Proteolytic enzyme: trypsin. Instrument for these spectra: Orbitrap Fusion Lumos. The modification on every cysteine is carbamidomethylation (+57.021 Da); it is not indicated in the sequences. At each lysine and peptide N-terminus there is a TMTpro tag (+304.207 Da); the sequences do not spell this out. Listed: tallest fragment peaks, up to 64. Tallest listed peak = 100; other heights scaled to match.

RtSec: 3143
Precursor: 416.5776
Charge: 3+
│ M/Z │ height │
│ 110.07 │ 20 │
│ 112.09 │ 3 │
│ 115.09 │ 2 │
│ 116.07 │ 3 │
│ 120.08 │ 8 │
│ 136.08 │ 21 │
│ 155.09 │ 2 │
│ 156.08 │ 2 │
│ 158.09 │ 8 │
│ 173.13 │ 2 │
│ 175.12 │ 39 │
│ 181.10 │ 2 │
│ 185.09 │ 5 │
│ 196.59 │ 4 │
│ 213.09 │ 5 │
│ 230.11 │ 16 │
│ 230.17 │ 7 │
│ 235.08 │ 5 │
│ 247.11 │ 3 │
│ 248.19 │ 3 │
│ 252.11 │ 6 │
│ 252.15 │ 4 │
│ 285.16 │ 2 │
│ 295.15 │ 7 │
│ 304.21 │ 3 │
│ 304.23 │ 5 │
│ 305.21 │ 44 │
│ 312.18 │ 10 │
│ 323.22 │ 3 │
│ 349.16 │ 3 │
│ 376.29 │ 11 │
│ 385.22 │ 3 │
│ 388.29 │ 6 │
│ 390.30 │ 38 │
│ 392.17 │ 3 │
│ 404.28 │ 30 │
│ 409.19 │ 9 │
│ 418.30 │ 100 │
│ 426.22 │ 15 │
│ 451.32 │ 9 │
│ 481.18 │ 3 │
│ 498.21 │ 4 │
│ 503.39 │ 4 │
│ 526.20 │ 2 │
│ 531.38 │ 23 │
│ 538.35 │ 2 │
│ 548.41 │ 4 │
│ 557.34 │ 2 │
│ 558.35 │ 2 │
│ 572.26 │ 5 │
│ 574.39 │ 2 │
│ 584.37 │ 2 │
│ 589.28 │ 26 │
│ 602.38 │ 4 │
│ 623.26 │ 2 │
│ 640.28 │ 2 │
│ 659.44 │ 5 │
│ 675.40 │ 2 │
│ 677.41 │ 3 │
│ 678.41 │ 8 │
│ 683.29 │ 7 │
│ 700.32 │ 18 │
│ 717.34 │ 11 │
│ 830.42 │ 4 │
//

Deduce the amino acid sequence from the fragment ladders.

For precursor m/z 416.5776 and charge 3+: neutral mass 1246.711 Da.

y-ion series, C-terminus onward, starting at 19.018 (water plus a proton):
y1 175.12: +156.10 = R
y2 312.18: +137.06 = H
y3 426.22: +114.04 = N
y4 589.28: +163.06 = Y
y5 717.34: +128.06 = Q
y6 830.42: +113.08 = L/I
From the final y ion to the full peptide (MH+): 417.30 = L/I with the terminal +304.21

b ladder as read from the N-terminus, with a proton (1.007) as the base:
b1 418.30: +417.29 = L/I with the terminal +304.21
b2 531.38: +113.08 = L/I
b3 659.44: +128.06 = Q

Peptide: LLQYNHR | calculated mass: 1246.711 Da. The mass differences alone cannot distinguish L from I.

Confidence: very strong
Labelled peaks: 418.30 -> b1, 305.21 -> intact tag, 175.12 -> y1, 390.30 -> a1, 589.28 -> y4, 531.38 -> b2, 136.08 -> Y immonium, 110.07 -> H immonium, 700.32 -> y5-NH3, 426.22 -> y3, 717.34 -> y5, 312.18 -> y2, 409.19 -> y3-NH3, 158.09 -> y1-NH3, 252.11 -> internal NH, 659.44 -> b3, 572.26 -> y4-NH3, 503.39 -> a2, 830.42 -> y6, 112.09 -> R-NH3 immonium